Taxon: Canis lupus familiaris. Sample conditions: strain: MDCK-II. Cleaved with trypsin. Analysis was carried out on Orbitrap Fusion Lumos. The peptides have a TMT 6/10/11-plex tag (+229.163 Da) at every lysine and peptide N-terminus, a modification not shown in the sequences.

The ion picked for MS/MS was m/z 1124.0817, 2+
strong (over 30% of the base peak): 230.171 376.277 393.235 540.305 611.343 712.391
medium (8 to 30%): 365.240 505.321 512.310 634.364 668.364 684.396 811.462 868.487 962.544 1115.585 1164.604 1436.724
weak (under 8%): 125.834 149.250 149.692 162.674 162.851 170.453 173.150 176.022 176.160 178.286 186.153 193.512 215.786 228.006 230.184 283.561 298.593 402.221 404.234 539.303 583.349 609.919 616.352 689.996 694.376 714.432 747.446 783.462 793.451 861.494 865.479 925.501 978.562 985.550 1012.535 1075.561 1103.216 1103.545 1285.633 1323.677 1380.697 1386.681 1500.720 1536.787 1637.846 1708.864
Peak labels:
y1 +K 376.277
y2 +E 505.321
y3 +E 634.364
y4 +I 747.446
y5 +N 861.494
y6 +T 962.544
y8 +SD 1164.604
y12 1436.724
b1 +Y 393.235
b2 +F 540.305
b3 +A 611.343
b4 +T 712.391
b5 +V 811.462
b6 +G 868.487
b7 +G 925.501
b8 +S 1012.535
b11 +ASD 1285.633
b12 +T 1386.681
b13 +N 1500.720
y3-H2O 616.352
b4-H2O 694.376
b5-H2O 793.451
a1 365.240
a2 512.310
a3 583.349
a4 684.396
a5 783.462
prec-NH3++ 1115.585
whole tag 230.171
Interpretation: YFATVGGSASDTNIEEK (99%)
Modified residues: only the fixed ones
Calculated monoisotopic mass: 2246.1472 Da
Precursor error: +0.7 ppm
Explained intensity: 80%
Backbone bonds with an ion: 15 of 16
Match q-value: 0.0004
Neutral mass: 2246.149 Da
Stretches of unproven order: S10-D11